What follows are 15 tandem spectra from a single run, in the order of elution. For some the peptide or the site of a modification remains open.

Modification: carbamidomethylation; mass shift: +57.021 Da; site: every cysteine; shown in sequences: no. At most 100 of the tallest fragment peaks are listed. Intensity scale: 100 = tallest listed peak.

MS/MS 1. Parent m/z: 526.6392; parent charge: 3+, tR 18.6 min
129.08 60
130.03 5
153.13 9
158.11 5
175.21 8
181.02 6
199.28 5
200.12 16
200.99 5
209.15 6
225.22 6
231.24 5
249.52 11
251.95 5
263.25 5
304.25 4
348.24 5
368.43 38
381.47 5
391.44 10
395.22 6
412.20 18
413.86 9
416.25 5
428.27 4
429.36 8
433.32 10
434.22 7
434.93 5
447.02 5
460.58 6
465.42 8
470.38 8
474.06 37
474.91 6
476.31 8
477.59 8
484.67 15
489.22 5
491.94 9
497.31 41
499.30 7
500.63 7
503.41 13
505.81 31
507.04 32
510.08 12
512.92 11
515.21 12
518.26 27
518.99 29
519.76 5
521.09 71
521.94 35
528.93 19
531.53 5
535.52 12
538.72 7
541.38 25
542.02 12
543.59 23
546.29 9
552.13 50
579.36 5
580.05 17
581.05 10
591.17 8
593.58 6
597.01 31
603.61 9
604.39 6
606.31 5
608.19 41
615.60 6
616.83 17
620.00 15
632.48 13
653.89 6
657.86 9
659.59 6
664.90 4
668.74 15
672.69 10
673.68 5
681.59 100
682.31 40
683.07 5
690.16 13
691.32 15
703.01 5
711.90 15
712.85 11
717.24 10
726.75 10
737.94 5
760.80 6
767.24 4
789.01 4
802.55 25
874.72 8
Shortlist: {"AKFERPPVRPAGPR": "highly likely"}
Modified residues: none; Matched intensity: 19%; Backbone bonds with an ion: 7 of 13; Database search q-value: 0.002
Peaks accounted for: 175.21 is y1 | 200.12 is b2 | 368.43 is y10+++ | 413.86 is b7++ | 474.06 is y9++ | 476.31 is b4 | 497.31 is y5 | 541.38 is b9++ | 552.13 is y10++ | 632.48 is b5 | 653.89 is b12++ | 690.16 is y12++

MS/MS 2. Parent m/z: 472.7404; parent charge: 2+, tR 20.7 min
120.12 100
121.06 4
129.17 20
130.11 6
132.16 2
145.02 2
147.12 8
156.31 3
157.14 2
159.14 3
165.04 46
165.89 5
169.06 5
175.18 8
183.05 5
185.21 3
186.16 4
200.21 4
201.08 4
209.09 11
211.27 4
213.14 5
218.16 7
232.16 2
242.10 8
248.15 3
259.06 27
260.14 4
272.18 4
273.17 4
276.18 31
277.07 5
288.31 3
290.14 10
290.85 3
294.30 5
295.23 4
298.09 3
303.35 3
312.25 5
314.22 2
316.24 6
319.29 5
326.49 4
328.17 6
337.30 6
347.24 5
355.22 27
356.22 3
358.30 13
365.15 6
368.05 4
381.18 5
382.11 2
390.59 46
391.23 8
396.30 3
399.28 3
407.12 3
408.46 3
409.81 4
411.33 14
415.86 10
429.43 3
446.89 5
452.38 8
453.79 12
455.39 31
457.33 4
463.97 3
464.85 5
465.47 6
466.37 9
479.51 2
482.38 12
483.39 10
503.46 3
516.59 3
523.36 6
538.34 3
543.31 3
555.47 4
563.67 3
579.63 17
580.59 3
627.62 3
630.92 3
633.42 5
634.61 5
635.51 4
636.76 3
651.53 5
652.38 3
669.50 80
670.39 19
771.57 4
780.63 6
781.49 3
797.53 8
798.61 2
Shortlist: {"FQWQHAK": "almost certain"}
Modified residues: none; Matched intensity: 29%; Backbone bonds with an ion: 6 of 6; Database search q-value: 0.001
Peaks accounted for: 129.17 is y1-H2O | 147.12 is y1 | 159.14 is immonium W | 200.21 is y2-H2O | 218.16 is y2 | 242.10 is y4++ | 248.15 is a2 | 259.06 is b2-NH3 | 276.18 is b2 | 355.22 is y3 | 356.22 is y3 M+1 | 466.37 is y4-NH3 | 669.50 is y5 | 670.39 is y5 M+1 | 797.53 is y6 | 798.61 is y6 M+1

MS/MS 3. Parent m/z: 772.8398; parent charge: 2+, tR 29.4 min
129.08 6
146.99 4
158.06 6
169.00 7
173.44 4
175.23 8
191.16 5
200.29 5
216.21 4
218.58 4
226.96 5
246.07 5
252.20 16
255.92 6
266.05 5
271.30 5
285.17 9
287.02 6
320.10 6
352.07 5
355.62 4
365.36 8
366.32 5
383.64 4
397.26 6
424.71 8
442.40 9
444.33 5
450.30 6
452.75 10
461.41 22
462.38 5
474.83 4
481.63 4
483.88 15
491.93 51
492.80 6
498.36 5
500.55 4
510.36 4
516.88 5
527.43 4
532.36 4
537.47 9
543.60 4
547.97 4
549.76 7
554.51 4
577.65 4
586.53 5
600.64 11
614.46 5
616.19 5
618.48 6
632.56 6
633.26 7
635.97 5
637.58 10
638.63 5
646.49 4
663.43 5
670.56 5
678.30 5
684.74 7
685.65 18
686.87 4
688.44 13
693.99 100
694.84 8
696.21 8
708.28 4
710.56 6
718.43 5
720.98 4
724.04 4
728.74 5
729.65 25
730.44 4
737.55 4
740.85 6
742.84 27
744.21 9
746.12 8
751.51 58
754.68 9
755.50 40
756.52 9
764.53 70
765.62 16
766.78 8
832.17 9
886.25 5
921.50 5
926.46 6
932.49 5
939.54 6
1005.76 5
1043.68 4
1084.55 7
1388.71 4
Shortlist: no peptide assigned

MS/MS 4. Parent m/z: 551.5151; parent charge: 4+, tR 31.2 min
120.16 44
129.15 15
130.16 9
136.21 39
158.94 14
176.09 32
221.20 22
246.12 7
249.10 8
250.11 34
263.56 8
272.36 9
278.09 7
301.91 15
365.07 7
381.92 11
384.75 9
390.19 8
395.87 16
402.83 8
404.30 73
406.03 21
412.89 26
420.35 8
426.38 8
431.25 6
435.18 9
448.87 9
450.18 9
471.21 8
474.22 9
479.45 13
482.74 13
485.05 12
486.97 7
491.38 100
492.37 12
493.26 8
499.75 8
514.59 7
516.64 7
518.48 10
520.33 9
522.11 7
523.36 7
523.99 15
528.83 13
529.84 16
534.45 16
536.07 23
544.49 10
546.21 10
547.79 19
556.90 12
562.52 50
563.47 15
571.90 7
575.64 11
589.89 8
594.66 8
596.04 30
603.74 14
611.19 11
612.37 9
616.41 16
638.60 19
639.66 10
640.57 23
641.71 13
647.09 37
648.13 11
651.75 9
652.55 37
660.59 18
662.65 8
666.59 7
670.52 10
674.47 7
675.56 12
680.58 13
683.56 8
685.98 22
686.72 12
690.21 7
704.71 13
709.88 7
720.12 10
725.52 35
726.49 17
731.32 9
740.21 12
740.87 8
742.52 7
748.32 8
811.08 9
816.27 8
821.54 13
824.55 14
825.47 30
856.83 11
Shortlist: {"FTGIHGPHKDDICYATTNR": "highly likely"}
Modified residues: only the fixed ones; Matched intensity: 31%; Backbone bonds with an ion: 9 of 18; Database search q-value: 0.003; Protein match: 4-hydroxy-3-methylbut-2-enyl diphosphate reductase (ispH, A0A1P8QTY5)
Peaks accounted for: 120.16 is immonium F | 136.21 is immonium Y | 221.20 is a2 | 249.10 is b2 | 390.19 is y3 | 491.38 is y4 | 492.37 is y4 M+1 | 546.21 is b10++ | 562.52 is y5 | 563.47 is y5 M+1 | 596.04 is y15+++ | 603.74 is b11++ | 652.55 is y17+++ | 725.52 is y6 | 726.49 is y6 M+1 | 740.21 is b13++ | 821.54 is b14++ | 824.55 is y14++

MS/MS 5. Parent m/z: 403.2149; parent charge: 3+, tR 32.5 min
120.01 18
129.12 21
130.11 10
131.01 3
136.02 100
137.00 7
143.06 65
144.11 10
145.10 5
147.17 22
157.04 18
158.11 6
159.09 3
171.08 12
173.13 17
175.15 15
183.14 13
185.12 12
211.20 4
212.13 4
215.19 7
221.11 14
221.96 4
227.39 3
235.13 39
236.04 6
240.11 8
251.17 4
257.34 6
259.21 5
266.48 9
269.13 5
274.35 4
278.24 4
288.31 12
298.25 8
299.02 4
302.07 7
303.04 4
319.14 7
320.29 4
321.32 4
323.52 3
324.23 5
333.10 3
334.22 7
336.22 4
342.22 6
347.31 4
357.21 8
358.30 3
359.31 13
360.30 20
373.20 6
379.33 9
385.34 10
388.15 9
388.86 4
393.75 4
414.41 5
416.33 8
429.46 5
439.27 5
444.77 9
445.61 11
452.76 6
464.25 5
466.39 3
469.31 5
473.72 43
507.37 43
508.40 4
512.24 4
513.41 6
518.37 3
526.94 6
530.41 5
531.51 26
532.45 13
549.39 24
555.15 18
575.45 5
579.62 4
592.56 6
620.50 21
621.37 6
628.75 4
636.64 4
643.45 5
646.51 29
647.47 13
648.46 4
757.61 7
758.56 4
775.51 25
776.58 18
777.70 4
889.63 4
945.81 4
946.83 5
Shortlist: no confident match

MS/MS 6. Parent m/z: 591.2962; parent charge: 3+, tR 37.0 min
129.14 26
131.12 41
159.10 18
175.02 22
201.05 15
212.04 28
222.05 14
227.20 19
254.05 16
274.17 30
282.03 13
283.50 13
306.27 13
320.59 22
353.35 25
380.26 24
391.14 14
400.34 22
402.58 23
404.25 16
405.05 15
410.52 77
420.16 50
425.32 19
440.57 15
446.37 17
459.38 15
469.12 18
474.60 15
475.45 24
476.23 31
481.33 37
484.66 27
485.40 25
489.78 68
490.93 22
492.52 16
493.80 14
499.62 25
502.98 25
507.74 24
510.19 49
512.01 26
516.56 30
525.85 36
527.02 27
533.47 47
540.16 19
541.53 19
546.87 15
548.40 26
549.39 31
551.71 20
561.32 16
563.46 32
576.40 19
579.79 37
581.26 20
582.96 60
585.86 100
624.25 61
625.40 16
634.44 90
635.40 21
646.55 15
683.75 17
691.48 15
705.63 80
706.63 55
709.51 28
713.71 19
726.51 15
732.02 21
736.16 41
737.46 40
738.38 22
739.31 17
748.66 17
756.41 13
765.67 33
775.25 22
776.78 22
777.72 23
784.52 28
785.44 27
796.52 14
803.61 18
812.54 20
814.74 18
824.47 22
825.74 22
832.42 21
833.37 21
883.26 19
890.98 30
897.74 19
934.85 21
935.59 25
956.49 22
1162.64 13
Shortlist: no peptide assigned

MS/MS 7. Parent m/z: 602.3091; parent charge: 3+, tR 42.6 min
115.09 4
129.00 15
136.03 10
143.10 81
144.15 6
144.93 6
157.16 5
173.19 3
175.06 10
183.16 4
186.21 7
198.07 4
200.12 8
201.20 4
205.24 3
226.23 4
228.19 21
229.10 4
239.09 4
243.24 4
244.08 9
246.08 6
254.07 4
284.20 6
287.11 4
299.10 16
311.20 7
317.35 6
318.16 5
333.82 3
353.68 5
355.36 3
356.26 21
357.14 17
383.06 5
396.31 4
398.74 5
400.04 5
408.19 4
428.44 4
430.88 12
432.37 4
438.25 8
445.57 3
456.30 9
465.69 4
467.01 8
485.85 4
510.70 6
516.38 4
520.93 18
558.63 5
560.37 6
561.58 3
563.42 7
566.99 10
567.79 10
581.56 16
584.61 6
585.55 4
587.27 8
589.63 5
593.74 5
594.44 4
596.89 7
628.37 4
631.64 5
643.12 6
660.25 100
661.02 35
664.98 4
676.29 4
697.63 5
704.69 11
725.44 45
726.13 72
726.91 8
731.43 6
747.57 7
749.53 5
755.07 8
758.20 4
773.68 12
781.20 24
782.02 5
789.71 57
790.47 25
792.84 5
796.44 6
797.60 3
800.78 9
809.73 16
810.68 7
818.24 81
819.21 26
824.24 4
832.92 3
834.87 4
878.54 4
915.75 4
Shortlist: none found

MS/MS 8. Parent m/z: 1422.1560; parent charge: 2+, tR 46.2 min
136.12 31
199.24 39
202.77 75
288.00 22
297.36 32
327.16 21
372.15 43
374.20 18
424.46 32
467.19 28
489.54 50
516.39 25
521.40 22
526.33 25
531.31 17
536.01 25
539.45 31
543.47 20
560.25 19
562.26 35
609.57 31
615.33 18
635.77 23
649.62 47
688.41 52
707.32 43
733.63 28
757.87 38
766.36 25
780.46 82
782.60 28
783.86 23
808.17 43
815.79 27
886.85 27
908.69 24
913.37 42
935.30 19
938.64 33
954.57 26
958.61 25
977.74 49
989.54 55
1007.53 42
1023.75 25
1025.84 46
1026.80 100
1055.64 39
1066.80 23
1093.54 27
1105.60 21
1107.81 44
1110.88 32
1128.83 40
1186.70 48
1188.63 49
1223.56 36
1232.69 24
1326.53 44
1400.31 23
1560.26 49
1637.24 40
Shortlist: no reliable match

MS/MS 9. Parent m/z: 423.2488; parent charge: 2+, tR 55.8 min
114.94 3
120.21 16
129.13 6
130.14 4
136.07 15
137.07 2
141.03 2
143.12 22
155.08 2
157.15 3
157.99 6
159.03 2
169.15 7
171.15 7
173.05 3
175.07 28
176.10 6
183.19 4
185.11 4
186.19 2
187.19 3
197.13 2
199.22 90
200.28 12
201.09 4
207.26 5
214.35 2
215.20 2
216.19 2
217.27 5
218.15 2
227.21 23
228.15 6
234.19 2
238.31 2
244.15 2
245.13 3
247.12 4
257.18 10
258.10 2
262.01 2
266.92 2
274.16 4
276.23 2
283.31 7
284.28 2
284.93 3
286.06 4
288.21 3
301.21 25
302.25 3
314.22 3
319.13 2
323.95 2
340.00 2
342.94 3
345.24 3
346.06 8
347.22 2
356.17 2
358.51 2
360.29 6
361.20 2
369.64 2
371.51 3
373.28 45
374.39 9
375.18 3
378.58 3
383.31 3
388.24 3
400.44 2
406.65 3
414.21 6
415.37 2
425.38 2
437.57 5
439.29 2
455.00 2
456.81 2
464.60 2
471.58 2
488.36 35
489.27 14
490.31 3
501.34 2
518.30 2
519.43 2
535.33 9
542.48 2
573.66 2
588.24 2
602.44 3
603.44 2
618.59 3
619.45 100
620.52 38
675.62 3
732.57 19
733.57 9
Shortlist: {"LLMDVVR": "highly likely"}
Modified residues: none; Matched intensity: 59%; Backbone bonds with an ion: 6 of 6; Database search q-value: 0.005; Protein match: Glucose-6-phosphate 1-dehydrogenase (zwf, A0AAX3WGV1)
Peaks accounted for: 175.07 is y1 | 199.22 is a2 | 227.21 is b2 | 257.18 is y2-NH3 | 274.16 is y2 | 301.21 is y5-H2O++ | 373.28 is y3 | 374.39 is y3 M+1 | 488.36 is y4 | 489.27 is y4 M+1 | 619.45 is y5 | 620.52 is y5 M+1 | 732.57 is y6 | 733.57 is y6 M+1

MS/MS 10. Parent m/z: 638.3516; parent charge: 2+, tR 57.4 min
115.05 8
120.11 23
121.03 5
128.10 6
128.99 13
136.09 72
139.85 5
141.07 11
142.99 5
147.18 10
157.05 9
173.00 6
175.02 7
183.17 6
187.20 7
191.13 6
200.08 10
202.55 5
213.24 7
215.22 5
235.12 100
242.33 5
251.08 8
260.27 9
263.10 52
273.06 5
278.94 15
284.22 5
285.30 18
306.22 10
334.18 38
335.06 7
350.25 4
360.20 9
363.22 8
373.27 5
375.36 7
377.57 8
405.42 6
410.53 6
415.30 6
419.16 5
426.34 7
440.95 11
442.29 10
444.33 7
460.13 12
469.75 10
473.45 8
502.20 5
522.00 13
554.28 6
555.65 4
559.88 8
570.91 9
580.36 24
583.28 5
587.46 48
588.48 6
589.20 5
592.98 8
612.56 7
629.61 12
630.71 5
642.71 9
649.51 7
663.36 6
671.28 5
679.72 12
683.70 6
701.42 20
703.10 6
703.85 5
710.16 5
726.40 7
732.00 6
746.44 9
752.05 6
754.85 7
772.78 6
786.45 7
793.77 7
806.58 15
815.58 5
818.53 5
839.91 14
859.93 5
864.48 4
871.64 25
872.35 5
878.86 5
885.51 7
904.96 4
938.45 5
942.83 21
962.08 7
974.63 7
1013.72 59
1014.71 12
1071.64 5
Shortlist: unknown

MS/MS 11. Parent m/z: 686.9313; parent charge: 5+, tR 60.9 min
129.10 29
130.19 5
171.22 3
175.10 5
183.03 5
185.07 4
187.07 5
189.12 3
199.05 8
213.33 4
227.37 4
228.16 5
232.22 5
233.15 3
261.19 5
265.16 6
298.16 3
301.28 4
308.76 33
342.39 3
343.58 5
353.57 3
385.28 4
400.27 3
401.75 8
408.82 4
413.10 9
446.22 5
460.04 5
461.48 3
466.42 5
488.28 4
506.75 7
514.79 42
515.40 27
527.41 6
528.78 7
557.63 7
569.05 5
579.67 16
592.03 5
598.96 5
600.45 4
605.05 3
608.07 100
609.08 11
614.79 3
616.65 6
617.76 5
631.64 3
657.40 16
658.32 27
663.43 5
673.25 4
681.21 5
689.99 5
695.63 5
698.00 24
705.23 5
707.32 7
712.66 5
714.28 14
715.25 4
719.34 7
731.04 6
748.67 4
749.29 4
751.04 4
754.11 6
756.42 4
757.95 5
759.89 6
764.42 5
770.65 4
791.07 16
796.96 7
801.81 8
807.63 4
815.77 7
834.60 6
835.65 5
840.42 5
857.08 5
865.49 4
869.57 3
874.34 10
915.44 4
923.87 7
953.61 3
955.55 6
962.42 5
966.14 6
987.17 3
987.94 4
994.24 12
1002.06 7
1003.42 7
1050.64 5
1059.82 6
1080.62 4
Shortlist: no reliable match

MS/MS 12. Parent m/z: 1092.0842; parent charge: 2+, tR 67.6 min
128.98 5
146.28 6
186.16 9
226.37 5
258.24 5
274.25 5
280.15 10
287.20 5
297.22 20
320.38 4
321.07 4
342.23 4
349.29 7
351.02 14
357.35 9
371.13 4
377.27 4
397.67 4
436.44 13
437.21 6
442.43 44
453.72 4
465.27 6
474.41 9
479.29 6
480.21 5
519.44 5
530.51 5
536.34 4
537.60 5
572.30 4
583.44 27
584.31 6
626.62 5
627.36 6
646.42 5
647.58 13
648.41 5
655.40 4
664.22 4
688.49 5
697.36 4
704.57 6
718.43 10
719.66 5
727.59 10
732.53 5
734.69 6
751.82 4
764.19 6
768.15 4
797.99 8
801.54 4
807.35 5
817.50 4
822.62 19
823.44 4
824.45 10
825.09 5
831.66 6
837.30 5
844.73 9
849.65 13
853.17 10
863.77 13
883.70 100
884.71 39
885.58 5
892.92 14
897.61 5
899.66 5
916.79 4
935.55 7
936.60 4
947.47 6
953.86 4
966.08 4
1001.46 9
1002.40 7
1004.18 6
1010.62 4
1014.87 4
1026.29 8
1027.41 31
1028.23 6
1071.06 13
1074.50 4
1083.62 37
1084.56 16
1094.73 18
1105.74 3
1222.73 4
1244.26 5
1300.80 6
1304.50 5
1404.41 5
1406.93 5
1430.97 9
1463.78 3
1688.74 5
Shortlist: no peptide assigned

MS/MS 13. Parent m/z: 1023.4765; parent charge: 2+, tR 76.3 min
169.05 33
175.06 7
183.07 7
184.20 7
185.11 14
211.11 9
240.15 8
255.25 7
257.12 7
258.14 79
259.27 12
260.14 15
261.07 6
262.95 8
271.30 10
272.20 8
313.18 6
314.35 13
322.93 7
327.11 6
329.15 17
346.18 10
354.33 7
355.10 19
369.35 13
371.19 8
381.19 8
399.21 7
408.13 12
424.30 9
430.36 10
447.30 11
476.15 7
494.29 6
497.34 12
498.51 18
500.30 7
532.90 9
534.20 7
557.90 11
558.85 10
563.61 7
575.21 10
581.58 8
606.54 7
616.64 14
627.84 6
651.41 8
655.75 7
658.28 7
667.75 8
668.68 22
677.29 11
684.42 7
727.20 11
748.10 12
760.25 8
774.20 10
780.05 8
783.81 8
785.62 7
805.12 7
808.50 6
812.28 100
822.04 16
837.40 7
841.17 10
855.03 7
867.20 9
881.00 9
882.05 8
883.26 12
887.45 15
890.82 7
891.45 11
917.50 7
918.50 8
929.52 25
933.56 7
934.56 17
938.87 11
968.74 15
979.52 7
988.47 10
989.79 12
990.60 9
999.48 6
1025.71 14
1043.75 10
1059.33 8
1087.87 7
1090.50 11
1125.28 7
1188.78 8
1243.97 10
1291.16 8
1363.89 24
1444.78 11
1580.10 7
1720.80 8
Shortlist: no confident match

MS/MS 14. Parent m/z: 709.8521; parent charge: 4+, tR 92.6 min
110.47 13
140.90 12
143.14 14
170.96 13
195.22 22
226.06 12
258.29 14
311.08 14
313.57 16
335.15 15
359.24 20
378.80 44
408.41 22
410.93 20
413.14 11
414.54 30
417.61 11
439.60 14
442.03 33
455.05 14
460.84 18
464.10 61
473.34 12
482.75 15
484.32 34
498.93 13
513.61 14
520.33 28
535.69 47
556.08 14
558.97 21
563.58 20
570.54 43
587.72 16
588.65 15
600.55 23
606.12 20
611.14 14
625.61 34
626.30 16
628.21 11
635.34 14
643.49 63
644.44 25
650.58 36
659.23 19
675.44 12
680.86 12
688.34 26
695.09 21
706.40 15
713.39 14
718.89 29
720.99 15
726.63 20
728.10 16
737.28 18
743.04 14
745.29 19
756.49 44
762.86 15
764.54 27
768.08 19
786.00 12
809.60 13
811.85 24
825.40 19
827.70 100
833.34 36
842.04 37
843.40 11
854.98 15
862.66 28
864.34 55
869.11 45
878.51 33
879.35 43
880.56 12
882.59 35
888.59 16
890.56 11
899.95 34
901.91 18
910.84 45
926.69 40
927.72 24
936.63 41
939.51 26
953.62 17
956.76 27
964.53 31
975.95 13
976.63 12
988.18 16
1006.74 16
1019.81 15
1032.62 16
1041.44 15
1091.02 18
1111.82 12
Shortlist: no confident match

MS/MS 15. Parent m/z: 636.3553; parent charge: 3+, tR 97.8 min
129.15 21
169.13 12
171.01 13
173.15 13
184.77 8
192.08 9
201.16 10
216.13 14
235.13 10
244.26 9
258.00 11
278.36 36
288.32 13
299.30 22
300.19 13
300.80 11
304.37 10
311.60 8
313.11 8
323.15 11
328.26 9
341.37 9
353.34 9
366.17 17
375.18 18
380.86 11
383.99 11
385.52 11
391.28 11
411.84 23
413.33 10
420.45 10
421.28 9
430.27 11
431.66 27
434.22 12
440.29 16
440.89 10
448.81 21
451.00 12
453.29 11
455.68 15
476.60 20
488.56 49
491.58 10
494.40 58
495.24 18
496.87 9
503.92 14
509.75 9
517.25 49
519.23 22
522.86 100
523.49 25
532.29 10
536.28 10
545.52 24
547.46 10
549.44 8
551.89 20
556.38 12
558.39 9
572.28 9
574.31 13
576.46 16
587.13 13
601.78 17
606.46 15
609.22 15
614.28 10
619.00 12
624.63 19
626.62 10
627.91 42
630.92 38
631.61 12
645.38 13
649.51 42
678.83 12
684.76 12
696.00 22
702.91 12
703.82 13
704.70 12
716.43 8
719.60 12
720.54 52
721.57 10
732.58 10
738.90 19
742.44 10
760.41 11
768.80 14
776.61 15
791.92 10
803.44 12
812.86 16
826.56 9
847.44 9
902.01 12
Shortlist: no peptide assigned

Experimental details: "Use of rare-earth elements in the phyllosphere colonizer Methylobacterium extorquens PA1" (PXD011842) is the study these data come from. Taxon: Methylorubrum extorquens PA1. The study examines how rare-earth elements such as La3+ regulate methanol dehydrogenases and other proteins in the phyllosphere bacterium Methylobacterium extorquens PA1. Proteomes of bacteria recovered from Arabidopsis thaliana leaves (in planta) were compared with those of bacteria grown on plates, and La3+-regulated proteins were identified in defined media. The sample: strain: PA1; material: bacterial cells. The sample was digested using trypsin. Instrument and fragmentation method: Orbitrap Fusion, HCD. Low-resolution MS/MS; allow 0.5 m/z on fragment masses.